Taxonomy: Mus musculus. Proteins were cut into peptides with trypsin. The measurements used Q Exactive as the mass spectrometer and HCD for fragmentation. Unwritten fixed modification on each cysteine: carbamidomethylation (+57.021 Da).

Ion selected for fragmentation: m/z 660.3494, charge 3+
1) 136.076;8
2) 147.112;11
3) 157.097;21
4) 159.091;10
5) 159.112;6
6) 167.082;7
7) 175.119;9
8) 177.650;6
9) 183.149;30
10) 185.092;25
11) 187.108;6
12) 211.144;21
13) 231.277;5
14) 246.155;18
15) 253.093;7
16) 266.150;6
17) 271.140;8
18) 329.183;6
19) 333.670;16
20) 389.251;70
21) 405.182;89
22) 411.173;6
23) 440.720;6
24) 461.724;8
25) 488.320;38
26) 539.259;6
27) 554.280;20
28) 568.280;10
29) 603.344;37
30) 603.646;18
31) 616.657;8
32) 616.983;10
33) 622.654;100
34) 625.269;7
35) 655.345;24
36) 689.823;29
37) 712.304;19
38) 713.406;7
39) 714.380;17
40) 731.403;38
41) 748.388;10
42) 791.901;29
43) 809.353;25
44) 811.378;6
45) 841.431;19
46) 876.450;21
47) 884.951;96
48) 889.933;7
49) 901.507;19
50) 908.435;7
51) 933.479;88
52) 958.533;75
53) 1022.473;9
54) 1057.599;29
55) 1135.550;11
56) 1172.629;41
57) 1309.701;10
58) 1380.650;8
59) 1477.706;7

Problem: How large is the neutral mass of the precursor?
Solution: The value is 1978.026 Da, the product of (m/z − 1.00728) and 3.

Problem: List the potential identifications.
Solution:
- IPSVSWHDVGGLQDVK[+114.0429]K - 95%

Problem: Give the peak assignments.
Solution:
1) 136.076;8 n/a
2) 147.112;11 y1
3) 157.097;21 int VG
4) 159.091;10 W immonium
5) 159.112;6 int SV-CO
6) 167.082;7 int PS-H2O
7) 175.119;9 n/a
8) 177.650;6 n/a
9) 183.149;30 a2
10) 185.092;25 int PS
11) 187.108;6 int SV
12) 211.144;21 b2
13) 231.277;5 n/a
14) 246.155;18 n/a
15) 253.093;7 int HD
16) 266.150;6 n/a
17) 271.140;8 n/a
18) 329.183;6 n/a
19) 333.670;16 n/a
20) 389.251;70 y2
21) 405.182;89 n/a
22) 411.173;6 n/a
23) 440.720;6 n/a
24) 461.724;8 b8++
25) 488.320;38 y3
26) 539.259;6 n/a
27) 554.280;20 n/a
28) 568.280;10 b11++
29) 603.344;37 y4
30) 603.646;18 n/a
31) 616.657;8 n/a
32) 616.983;10 n/a
33) 622.654;100 y16+++
34) 625.269;7 n/a
35) 655.345;24 y11++
36) 689.823;29 n/a
37) 712.304;19 n/a
38) 713.406;7 n/a
39) 714.380;17 y5-NH3
40) 731.403;38 y5
41) 748.388;10 y12++
42) 791.901;29 y13++
43) 809.353;25 n/a
44) 811.378;6 n/a
45) 841.431;19 y14++
46) 876.450;21 n/a
47) 884.951;96 y15++
48) 889.933;7 n/a
49) 901.507;19 y7
50) 908.435;7 n/a
51) 933.479;88 y16++
52) 958.533;75 y8
53) 1022.473;9 n/a
54) 1057.599;29 y9
55) 1135.550;11 b11
56) 1172.629;41 y10
57) 1309.701;10 n/a
58) 1380.650;8 n/a
59) 1477.706;7 n/a